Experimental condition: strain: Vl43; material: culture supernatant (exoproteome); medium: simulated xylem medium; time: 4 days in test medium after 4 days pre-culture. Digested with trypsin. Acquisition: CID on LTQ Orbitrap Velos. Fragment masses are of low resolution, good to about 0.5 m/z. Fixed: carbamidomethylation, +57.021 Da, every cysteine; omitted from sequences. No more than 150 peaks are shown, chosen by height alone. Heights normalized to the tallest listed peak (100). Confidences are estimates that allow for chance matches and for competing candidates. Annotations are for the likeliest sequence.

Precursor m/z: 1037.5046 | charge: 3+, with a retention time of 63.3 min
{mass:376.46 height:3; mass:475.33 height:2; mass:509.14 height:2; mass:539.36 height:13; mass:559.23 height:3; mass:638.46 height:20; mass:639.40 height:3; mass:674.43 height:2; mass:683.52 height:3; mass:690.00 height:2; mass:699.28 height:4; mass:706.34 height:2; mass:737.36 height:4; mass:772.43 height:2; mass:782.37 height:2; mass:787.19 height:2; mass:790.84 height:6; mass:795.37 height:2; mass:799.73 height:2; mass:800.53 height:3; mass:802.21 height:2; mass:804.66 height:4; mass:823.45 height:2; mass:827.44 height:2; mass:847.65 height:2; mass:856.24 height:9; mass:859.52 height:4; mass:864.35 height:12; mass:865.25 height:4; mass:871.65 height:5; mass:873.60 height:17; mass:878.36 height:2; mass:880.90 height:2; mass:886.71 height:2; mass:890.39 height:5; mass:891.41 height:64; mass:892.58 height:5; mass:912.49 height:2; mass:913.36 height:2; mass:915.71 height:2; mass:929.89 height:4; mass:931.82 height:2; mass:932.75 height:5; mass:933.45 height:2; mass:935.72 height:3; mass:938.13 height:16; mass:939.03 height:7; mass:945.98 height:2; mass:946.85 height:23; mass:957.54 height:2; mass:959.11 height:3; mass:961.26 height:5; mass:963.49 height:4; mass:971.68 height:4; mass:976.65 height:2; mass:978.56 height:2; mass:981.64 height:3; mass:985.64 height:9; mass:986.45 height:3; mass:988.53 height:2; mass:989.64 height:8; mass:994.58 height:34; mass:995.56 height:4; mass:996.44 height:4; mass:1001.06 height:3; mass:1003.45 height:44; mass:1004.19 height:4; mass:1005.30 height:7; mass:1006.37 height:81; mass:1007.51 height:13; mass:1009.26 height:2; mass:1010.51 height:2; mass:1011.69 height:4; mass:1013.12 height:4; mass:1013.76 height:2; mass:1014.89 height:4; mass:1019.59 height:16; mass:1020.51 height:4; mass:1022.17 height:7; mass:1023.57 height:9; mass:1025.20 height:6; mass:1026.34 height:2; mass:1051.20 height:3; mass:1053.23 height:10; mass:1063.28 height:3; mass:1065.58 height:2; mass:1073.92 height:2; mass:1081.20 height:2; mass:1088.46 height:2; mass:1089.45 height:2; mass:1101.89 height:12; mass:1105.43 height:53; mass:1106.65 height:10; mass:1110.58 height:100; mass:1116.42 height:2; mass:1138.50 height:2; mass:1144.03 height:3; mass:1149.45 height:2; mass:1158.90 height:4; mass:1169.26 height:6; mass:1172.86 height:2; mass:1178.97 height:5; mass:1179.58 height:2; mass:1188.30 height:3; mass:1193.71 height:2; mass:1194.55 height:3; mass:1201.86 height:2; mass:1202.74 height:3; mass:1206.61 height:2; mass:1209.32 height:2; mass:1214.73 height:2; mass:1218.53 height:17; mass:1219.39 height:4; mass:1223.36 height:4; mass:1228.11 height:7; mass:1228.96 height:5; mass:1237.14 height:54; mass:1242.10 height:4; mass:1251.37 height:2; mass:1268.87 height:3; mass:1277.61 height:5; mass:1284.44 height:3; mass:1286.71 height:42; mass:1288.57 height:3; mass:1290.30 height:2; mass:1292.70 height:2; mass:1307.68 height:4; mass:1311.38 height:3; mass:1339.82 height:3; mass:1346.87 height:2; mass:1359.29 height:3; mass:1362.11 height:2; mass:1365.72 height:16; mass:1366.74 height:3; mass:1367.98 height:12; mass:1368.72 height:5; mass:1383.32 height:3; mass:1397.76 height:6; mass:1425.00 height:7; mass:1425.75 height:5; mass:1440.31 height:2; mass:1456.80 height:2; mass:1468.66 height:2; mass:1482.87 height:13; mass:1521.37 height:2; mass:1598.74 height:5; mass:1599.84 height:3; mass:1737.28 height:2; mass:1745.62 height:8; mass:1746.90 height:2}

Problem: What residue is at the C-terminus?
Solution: Lysine (K)

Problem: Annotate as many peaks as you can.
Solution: 539.36 (y4) | 638.46 (y5 +V) | 737.36 (y6 +V) | 891.41 (y8 +PG) | 1006.37 (y9 +D) | 1105.43 (y10 +V) | 1218.53 (y11 +I) | 1365.72 (y12 +F) | 1242.10 (y22(2+)) | 1292.70 (y23(2+) +T) | 1284.44 (b11) | 1397.76 (b12 +L) | 1598.74 (b14 +NS) | 1745.62 (b15 +F) | 873.60 (b15(2+)) | 946.85 (b16(2+) +F) | 1003.45 (b17(2+) +I) | 1053.23 (b18(2+) +V) | 1110.58 (b19(2+) +D) | 1237.14 (b22(2+) +PGV) | 1286.71 (b23(2+) +V) | 1367.98 (b24(2+) +Y) | 1482.87 (b26(2+) +ND) | 856.24 (y23-H2O(3+)) | 864.35 (b15-H2O(2+)) | 938.13 (b16-H2O(2+)) | 994.58 (b17-H2O(2+)) | 1101.89 (b19-H2O(2+) or b19-NH3(2+)) | 639.40 (y5 13C) | 892.58 (y8 13C) | 1007.51 (y9 13C) | 1219.39 (y11 13C) | 1366.74 (y12 13C)

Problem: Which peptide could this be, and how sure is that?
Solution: YDFTTANKLDDLNSFFIVDPGVVYNDK
P(correct): 99%

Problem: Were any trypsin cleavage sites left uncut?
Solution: 1, after K8.

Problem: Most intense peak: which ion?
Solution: Peak at m/z 1110.58, assigned b19(2+): the first 19 residues (YDFTTANKLDDLNSFFIVD), charge 2+.

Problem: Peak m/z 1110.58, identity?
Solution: mz=1110.58; ion=b19(2+); description=the first 19 residues (YDFTTANKLDDLNSFFIVD), charge 2+

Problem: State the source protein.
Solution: Crh-like protein (HYQ45_018000, A0A8I3AGQ5), residues 47 to 73.